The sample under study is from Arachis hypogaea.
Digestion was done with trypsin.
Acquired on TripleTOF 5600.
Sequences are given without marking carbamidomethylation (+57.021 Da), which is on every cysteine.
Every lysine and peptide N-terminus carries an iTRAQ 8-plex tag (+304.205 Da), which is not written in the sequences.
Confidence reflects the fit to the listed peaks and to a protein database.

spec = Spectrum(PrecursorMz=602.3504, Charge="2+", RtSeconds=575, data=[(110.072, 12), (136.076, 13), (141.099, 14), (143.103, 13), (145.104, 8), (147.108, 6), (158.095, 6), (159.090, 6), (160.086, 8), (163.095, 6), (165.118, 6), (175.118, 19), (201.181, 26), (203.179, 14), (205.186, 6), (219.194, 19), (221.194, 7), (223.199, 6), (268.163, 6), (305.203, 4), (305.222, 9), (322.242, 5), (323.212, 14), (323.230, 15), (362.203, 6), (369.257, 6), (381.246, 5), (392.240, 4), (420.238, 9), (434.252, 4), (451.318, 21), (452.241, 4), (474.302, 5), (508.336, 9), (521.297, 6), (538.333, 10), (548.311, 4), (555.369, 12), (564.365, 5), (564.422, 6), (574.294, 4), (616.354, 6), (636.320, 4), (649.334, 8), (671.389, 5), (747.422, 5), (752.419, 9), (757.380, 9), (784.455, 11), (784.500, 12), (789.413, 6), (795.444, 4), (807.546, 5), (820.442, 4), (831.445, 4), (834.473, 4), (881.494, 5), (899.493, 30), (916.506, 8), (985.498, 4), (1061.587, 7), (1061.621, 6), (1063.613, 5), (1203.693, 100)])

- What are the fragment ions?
  y1-NH3 158.095, y1 175.118, a1 392.240, b1 420.238, b2 521.297, y5-NH3 538.333, y5 555.369, b3 649.334, y7 784.455, b6-NH3 899.493, b6 916.506, precursor 1203.693

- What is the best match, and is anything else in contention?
  DTQPGLLR
Reliability: strong, 95%